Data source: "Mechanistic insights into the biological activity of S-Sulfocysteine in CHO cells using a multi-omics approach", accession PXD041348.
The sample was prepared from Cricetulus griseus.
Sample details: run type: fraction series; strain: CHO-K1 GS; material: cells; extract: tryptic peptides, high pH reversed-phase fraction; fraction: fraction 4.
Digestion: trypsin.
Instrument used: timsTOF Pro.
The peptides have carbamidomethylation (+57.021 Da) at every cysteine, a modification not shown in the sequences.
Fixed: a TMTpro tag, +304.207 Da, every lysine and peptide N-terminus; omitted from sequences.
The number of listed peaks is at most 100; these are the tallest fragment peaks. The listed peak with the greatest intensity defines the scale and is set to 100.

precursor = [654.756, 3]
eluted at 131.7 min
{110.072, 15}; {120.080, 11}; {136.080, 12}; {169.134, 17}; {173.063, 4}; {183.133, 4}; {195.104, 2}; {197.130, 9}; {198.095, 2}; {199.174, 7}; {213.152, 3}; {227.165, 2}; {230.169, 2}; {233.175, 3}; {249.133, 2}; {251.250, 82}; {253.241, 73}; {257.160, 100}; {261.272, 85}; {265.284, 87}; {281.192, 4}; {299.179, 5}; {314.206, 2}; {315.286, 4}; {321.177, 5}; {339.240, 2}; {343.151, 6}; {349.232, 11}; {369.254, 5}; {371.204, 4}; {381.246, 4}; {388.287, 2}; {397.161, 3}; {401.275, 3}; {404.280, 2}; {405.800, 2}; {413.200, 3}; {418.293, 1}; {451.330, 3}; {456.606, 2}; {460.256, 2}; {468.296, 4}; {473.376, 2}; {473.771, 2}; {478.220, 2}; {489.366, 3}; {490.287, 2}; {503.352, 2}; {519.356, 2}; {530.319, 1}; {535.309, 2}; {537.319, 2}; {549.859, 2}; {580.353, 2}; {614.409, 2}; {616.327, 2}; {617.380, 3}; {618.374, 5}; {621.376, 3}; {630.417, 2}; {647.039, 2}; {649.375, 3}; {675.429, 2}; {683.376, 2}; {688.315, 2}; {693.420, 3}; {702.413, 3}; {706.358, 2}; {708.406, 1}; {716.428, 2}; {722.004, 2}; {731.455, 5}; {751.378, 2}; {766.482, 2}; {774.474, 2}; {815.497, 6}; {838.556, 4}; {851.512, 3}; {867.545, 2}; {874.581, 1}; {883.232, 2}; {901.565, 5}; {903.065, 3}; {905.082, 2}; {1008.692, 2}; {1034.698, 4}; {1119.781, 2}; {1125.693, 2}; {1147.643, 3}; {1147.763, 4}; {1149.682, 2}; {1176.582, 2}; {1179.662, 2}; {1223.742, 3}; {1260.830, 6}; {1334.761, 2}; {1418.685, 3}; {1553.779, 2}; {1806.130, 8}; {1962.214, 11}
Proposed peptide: KTPVILISEVVR, 0.90
Elemental formula: C78[13C]14H162N18[15N]4O23
Intensity explained: 17%
Backbone bonds with an ion: 4 of 11
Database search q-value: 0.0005
Peak annotations: y(2)-17 at 257.160; y(6) at 702.413; y(7) at 815.497; b(2) at 838.556; b(4) at 1034.698; b(5) at 1147.763; b(6) at 1260.830